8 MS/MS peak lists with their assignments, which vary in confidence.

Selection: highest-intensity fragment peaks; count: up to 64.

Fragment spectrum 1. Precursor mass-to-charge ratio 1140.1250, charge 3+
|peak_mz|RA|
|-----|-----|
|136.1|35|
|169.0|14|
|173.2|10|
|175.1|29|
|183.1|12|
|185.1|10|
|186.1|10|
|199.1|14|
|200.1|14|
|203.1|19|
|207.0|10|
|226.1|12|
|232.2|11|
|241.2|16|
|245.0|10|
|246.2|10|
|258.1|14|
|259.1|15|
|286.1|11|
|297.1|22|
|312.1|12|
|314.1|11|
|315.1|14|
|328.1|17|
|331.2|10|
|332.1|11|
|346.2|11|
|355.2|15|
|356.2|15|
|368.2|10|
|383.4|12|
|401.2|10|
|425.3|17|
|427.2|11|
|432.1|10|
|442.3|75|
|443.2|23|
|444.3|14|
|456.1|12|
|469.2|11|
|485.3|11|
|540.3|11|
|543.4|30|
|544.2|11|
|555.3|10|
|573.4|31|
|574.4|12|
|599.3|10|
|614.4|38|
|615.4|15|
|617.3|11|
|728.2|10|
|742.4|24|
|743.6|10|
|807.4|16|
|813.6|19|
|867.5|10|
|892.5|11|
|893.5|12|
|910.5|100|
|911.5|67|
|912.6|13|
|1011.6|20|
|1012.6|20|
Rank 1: not identified

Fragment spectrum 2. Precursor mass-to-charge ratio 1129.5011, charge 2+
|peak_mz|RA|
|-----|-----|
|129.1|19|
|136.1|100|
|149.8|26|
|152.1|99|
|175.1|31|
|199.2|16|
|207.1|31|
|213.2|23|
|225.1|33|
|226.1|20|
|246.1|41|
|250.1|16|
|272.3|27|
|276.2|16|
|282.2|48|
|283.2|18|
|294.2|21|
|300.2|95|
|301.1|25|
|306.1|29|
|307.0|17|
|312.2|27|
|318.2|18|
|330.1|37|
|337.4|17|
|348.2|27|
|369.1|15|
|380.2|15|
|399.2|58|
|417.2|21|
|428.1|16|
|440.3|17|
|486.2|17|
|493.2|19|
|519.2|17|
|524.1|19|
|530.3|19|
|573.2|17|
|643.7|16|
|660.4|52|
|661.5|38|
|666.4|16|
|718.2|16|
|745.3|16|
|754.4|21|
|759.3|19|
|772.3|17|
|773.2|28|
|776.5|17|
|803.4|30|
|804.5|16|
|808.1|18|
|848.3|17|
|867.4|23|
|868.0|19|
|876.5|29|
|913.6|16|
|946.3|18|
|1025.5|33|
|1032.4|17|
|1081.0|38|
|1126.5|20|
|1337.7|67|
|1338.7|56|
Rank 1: no confident match

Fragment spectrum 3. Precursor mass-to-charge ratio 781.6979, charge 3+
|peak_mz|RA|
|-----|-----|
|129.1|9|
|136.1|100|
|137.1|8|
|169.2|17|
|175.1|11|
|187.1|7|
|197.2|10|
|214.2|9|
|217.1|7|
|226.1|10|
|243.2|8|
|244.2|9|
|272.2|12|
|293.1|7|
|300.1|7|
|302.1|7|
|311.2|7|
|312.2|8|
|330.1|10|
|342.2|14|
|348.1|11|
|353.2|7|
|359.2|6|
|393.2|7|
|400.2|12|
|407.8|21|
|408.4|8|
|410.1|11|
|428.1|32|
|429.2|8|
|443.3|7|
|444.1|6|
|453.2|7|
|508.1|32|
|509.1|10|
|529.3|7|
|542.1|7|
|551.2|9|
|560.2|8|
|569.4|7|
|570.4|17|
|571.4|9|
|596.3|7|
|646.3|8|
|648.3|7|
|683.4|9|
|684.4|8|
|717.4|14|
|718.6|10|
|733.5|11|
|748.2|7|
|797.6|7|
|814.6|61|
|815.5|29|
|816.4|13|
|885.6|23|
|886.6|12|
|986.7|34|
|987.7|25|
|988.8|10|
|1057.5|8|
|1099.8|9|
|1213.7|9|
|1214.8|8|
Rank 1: ENSPSVS[Phospho]PT[Phospho]ANITAPFGLKPR
Chance of being right: 80%
Alternative assignments: ENS[Phospho]PSVSPT[Phospho]ANITAPFGLKPR (15%)
Annotated peaks for the first candidate:
  175.1 y1
  226.1 b2-H2O
  244.2 b2
  272.2 y2
  359.2 y6 2+
  400.2 y3
  407.8 y7 2+
  410.1 b4-H2O
  428.1 b4
  429.2 b4 M+1
  443.3 y8 2+
  570.4 y5
  596.3 b6-H2O
  717.4 y6
  733.5 y13 2+
  797.6 y7-NH3
  814.6 y7
  815.5 y7 M+1
  885.6 y8
  886.6 y8 M+1
  986.7 y9
  1213.7 y11
  1214.8 y11 M+1

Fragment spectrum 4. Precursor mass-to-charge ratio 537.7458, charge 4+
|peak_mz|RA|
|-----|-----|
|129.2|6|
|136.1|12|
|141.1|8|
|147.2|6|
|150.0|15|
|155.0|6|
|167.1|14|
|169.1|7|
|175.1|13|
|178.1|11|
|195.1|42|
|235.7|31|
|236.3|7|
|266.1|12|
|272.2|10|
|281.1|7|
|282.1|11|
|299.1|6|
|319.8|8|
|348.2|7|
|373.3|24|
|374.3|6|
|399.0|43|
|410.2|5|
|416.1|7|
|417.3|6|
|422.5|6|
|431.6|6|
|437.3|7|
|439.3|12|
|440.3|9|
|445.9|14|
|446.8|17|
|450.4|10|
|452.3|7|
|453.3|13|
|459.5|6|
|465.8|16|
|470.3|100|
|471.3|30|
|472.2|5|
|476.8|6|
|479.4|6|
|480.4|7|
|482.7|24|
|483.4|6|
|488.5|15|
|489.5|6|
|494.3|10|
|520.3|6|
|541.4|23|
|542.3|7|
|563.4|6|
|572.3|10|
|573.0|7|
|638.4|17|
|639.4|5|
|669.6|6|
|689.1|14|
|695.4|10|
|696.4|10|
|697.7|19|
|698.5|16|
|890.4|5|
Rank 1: GHAGGQRPEPSS[Phospho]PDGPAPPTR
Chance of being right: 80%
Alternative assignments: GHAGGQRPEPS[Phospho]SPDGPAPPTR (15%)
Annotated peaks for the first candidate:
  167.1 a2
  175.1 y1
  195.1 b2
  235.7 y4 2+
  266.1 b3
  319.8 y6 2+
  373.3 y3
  374.3 y3 M+1
  445.9 b9 2+
  452.3 y4-H2O
  453.3 y4-NH3
  470.3 y4
  471.3 y4 M+1
  494.3 b10 2+
  541.4 y5
  542.3 y5 M+1
  572.3 b12-H3PO4 2+ or y11-H2O 2+
  638.4 y6
  639.4 y6 M+1
  695.4 y7
  697.7 y20 3+
  890.4 b9

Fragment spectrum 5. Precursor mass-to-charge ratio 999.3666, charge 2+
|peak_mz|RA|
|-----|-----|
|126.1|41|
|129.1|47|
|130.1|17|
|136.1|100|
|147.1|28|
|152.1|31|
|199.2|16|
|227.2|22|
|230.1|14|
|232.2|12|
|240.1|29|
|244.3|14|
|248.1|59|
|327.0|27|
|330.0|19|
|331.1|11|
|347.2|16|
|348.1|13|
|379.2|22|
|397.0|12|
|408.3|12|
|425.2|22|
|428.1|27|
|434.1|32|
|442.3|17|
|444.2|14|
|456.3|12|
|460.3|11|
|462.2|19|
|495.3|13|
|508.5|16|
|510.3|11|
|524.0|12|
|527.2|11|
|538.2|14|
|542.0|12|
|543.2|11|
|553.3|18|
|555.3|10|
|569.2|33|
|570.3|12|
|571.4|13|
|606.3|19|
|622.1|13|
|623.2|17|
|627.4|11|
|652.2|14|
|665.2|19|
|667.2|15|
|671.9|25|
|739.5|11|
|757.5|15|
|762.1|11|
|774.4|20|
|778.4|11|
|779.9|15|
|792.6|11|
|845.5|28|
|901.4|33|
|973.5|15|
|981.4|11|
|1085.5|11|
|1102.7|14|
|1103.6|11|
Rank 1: EDT[Phospho]DQEEKAS[Phospho]NEDVTK
Chance of being right: 98%
Matched intensity: 23%
Annotated peaks:
  129.1 y1-H2O
  147.1 y1
  230.1 y2-H2O
  248.1 y2
  347.2 y3
  444.2 y4-H2O
  462.2 y4
  652.2 b5-NH3
  665.2 y11 2+
  774.4 y7-H3PO4
  845.5 y8-H3PO4
  973.5 y9-H3PO4

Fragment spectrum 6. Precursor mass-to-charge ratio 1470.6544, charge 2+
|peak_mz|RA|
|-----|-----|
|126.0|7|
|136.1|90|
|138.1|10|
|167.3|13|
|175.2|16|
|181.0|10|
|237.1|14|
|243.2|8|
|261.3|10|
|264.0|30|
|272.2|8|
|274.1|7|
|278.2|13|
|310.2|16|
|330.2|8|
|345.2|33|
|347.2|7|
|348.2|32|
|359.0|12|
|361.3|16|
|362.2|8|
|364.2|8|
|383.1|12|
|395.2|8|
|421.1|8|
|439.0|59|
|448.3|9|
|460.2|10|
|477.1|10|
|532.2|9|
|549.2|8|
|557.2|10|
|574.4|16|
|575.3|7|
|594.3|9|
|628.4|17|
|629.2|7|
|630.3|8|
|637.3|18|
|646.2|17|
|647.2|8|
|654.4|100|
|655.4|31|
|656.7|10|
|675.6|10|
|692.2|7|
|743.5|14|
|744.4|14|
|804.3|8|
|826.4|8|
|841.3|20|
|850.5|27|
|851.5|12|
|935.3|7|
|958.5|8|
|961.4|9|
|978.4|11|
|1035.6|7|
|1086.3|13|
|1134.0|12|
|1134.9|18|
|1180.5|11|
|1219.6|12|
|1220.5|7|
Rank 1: no confident match

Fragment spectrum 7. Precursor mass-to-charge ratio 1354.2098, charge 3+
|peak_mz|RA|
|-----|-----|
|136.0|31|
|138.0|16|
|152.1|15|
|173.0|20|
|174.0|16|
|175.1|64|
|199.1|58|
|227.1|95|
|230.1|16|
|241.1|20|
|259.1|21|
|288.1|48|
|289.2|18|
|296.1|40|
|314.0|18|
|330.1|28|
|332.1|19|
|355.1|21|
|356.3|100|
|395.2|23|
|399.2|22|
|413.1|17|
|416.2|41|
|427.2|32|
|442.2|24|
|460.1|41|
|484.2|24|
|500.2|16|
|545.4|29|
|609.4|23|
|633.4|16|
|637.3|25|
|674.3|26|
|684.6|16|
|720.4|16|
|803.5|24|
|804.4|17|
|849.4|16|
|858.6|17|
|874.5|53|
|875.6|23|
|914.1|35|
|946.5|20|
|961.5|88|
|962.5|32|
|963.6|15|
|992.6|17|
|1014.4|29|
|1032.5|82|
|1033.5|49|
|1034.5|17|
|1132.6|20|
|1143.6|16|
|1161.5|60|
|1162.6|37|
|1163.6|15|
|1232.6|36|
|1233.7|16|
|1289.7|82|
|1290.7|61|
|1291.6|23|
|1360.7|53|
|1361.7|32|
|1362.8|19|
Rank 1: [Acetyl]-MDGDGDPESVSHPEEAS[Phospho]PEEQPEEAGAEASAEEEQLR
Chance of being right: 75%
Alternative assignments: [Acetyl]-MDGDGDPESVS[Phospho]HPEEASPEEQPEEAGAEASAEEEQLR (15%); [Acetyl]-MDGDGDPES[Phospho]VSHPEEASPEEQPEEAGAEASAEEEQLR (5%)
Annotated peaks for the first candidate:
  175.1 y1
  288.1 y2
  399.2 y3-NH3
  416.2 y3
  500.2 b5-H2O
  545.4 y4
  633.4 b6
  674.3 y5
  803.5 y6
  858.6 y16 2+
  874.5 y7
  875.6 y7 M+1
  961.5 y8
  962.5 y8 M+1
  1032.5 y9
  1033.5 y9 M+1
  1143.6 y31 3+ or y10-H2O
  1161.5 y10
  1162.6 y10 M+1
  1232.6 y11
  1233.7 y11 M+1
  1289.7 y12
  1290.7 y12 M+1
  1360.7 y13
  1361.7 y13 M+1

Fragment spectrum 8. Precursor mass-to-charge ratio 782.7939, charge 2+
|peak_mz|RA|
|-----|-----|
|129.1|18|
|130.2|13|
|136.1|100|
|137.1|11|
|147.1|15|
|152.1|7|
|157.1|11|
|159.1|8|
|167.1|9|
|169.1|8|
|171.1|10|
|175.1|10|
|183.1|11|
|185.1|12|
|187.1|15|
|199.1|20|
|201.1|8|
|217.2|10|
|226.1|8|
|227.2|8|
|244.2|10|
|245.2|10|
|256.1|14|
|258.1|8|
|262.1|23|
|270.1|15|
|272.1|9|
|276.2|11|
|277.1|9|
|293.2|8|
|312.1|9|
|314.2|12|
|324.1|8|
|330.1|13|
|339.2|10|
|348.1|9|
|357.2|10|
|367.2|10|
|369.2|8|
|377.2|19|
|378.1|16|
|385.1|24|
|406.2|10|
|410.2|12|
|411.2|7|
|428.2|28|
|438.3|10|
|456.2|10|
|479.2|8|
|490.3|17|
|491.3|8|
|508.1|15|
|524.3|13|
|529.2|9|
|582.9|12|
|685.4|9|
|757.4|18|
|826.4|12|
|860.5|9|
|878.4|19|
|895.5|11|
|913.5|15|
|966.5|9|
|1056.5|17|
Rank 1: ADS[Phospho]EASS[Phospho]GPLLDDK
Chance of being right: 70%
Alternative assignments: ADS[Phospho]EAS[Phospho]SGPLLDDK (25%)
Annotated peaks for the first candidate:
  129.1 y1-H2O
  147.1 y1
  159.1 a2
  169.1 b2-H2O
  187.1 b2
  245.2 y2-NH3
  256.1 b3-H3PO4
  262.1 y2
  377.2 y3
  385.1 b4-H3PO4
  456.2 b5-H3PO4
  490.3 y4
  757.4 y7
  826.4 y8-H3PO4
  913.5 y9-H3PO4

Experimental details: The sample was obtained from Mus musculus. Instrument | Orbitrap Fusion Lumos. The fragment scans are low resolution (about ±0.5 m/z).